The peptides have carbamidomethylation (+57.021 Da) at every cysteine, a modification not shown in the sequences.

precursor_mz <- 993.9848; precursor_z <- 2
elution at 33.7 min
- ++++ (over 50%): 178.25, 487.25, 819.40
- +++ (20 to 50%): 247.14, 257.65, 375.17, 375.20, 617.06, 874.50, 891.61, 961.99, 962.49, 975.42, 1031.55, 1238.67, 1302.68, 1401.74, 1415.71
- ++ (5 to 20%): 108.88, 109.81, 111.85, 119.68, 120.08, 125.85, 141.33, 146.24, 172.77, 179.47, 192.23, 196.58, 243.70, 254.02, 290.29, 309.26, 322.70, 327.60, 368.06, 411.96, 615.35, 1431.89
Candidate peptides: {"FVQM(ox)YGDVVLGM(ox)KPENK": 0.90}
Calculated mass: 1985.9591 Da
Precursor mass error: -2.0 ppm
Intensity explained: 44%
Backbone bonds with an ion: 7 of 16
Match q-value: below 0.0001
Neutral mass: 1985.955 Da
Peak labels: 487.25 [y4], 615.35 [y5], 819.40 [y7], 1031.55 [y9], 1302.68 [y12], 247.14 [b2], 375.20 [b3], 1238.67 [y12-CH4SO], 1401.74 [y13-CH4SO], 961.99 [p-CH4SO++], 375.17 [internal-VQM(ox)], 120.08 [F immonium], 962.49 [p-CH4SO++ iso1]

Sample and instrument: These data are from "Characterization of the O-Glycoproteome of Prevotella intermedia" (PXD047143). Species: Prevotella intermedia ATCC 25611 = DSM 20706. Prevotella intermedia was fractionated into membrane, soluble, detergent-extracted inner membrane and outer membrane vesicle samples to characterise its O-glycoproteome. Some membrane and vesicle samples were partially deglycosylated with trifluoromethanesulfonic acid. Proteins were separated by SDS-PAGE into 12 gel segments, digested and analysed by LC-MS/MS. The sample: strain: ATCC 25611. Protein digestion was performed with trypsin. Tandem mass spectra were obtained on Orbitrap Fusion Lumos.